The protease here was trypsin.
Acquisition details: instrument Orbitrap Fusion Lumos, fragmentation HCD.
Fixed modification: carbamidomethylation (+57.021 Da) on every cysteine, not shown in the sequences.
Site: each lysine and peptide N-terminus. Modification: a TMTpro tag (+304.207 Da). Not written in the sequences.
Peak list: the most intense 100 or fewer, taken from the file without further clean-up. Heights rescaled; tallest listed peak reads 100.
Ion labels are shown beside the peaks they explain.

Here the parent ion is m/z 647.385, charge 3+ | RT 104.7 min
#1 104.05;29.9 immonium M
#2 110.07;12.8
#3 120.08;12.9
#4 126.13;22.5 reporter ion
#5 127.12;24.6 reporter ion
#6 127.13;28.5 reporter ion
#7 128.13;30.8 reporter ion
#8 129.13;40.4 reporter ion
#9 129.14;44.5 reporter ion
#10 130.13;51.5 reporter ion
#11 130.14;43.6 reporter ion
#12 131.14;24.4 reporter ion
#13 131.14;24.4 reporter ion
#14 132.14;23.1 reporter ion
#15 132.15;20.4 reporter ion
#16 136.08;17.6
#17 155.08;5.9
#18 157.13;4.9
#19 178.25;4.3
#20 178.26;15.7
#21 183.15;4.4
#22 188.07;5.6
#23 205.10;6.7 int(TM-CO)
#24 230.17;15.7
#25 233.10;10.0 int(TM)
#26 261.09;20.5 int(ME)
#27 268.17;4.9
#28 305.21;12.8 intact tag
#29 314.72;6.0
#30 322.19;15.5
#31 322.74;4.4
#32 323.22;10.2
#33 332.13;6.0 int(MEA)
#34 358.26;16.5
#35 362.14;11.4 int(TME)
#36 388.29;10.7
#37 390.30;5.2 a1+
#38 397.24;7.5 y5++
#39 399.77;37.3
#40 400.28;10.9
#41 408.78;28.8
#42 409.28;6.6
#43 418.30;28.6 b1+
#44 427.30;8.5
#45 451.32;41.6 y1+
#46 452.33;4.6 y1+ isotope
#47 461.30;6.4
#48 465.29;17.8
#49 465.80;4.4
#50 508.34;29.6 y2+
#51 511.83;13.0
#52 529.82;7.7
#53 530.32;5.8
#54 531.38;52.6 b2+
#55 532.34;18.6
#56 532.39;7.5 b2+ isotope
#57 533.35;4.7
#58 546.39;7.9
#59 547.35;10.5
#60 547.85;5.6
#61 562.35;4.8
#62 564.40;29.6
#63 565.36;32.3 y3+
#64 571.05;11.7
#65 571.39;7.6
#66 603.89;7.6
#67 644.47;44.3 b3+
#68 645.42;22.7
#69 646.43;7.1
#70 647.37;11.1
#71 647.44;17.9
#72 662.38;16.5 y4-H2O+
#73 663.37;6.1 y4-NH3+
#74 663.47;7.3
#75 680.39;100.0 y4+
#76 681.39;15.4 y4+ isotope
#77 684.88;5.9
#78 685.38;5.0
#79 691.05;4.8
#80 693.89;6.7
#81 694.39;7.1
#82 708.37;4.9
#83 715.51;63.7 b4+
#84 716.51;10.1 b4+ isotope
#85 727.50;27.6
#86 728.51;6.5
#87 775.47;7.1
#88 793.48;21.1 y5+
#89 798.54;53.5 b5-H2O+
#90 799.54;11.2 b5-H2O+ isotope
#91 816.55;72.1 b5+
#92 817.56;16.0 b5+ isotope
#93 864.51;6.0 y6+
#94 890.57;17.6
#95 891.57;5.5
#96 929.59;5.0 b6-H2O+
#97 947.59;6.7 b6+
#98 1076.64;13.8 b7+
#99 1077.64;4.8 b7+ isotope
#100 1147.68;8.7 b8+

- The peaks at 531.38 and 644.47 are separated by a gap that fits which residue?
  It works out to 113.09, which fits leucine or isoleucine (L/I) (residue mass 113.08).

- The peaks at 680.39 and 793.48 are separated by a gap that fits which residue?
  The difference is 113.09, which corresponds to leucine or isoleucine (L/I), residue mass 113.08.

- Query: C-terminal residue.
  Lysine, written K.

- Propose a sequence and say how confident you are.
  LLLATMEALN[Deamidated]GGK, 99%

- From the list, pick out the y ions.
  y1, y2, y3, y4, y5 and y6.

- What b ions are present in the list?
  b1, b2, b3, b4, b5, b6, b7 and b8.